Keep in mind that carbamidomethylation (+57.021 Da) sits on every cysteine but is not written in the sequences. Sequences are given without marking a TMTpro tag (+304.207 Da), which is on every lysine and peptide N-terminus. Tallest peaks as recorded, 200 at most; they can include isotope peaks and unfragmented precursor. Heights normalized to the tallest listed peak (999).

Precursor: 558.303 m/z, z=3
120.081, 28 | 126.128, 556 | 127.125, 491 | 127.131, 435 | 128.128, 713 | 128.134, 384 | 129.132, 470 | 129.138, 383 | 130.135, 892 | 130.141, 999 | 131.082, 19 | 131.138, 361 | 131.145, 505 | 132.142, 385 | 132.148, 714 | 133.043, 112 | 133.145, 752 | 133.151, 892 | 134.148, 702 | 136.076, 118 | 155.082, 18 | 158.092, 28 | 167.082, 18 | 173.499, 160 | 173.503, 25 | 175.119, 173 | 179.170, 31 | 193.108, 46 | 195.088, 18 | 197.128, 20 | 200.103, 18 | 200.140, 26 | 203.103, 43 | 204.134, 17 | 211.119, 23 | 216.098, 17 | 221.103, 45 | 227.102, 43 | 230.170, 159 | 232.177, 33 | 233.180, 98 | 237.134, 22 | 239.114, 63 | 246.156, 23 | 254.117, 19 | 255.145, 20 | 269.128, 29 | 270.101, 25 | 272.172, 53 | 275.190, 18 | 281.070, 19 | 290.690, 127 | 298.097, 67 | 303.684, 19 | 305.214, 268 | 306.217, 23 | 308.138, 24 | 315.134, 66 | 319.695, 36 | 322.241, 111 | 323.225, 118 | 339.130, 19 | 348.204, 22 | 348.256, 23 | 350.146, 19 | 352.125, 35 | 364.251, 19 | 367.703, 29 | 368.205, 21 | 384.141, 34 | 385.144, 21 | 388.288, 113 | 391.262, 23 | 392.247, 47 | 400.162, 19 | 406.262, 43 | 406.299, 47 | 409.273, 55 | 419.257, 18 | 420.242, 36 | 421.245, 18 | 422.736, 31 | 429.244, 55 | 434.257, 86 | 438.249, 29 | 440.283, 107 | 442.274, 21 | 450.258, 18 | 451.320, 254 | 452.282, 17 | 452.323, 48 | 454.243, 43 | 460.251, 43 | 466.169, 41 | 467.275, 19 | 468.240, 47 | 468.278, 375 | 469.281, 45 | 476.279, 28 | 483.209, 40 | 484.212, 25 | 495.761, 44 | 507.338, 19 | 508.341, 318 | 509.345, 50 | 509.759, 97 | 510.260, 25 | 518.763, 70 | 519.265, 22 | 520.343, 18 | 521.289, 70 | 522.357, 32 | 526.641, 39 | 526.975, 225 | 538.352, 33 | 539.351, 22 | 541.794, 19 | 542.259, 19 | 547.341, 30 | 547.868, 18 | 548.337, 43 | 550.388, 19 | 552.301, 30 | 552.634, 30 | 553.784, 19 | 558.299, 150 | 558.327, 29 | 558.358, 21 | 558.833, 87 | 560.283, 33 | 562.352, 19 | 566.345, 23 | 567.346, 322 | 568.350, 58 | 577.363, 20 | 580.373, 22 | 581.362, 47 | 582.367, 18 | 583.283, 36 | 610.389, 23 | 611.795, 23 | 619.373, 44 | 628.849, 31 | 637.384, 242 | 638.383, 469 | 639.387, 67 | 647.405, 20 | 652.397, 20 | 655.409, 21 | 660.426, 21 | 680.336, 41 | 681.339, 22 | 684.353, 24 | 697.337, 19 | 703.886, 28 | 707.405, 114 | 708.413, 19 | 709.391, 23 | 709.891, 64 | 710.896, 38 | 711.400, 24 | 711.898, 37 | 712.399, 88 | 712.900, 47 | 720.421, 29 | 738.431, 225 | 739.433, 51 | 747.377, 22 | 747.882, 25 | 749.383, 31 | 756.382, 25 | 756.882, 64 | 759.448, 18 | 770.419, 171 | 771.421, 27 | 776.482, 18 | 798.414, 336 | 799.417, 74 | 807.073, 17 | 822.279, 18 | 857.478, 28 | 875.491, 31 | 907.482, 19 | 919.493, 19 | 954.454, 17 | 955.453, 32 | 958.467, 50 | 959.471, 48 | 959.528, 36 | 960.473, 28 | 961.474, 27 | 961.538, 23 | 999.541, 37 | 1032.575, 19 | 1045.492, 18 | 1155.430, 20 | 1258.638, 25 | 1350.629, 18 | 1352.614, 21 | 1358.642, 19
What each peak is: 451.32 [y1 +K], 508.34 [y2 +G], 637.38 [y3 +E], 738.43 [y4 +T], 875.49 [y5 +H], 438.25 [y5^2], 553.78 [y7^2 +AC], 468.28 [b1 +Y], 567.35 [b2 +V], 638.38 [b3 +A], 798.41 [b4 +C], 468.24 [b5^2 +H], 518.76 [b6^2 +T], 583.28 [b7^2 +E], 611.80 [b8^2 +G], 619.37 [y3-18], 720.42 [y4-18], 857.48 [y5-18], 429.24 [y5-18^2], 509.76 [b6-18^2], 440.28 [a1], 610.39 [a3], 770.42 [a4], 552.30 [parent-18^3], 211.12 [int(HT-28)], 221.10 [int(HT-18)], 239.11 [int(HT)], 270.10 [int(CH-28)], 298.10 [int(CH)], 133.04 [C(cam) immonium], 136.08 [Y immonium], 305.21 [intact tag], 126.13 [reporter], 127.13 [reporter], 127.13 [reporter], 128.13 [reporter], 128.13 [reporter], 129.13 [reporter], 129.14 [reporter], 130.14 [reporter], 130.14 [reporter], 131.14 [reporter], 131.15 [reporter], 132.14 [reporter], 132.15 [reporter], 133.15 [reporter], 133.15 [reporter], 134.15 [reporter], 306.22 [intact tag M+1], 452.32 [y1 M+1], 469.28 [b1 M+1], 509.35 [y2 M+1], 510.26 [b6-18^2 M+1], 519.27 [b6^2 M+1], 552.63 [parent-18^3 M+1], 568.35 [b2 M+1], 639.39 [b3 M+1], 739.43 [y4 M+1], 771.42 [a4 M+1], 799.42 [b4 M+1]
Candidate sequences:
1) YVACHTEGK 99%
Modifications: only the fixed ones; Molecular formula: C61[13C]14H119N15[15N]4O21S; Monoisotopic mass: 1671.8900 Da; Share of listed intensity explained: 73%; Backbone bonds with an ion: 8 of 8; Protein: Sodium/iodide cotransporter (Slc5a5, Q63008); Location: 269-277; Precursor neutral mass: 1671.887 Da; Order taken from the database: none

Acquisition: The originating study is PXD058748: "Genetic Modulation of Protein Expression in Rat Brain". Sample origin: Rattus norvegicus. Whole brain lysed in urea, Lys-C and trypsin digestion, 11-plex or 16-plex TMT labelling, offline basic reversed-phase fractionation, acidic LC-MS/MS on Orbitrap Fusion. The sample: material: whole brain. Protein digestion was performed with trypsin. Tandem mass spectra were obtained on Orbitrap Fusion by means of HCD fragmentation.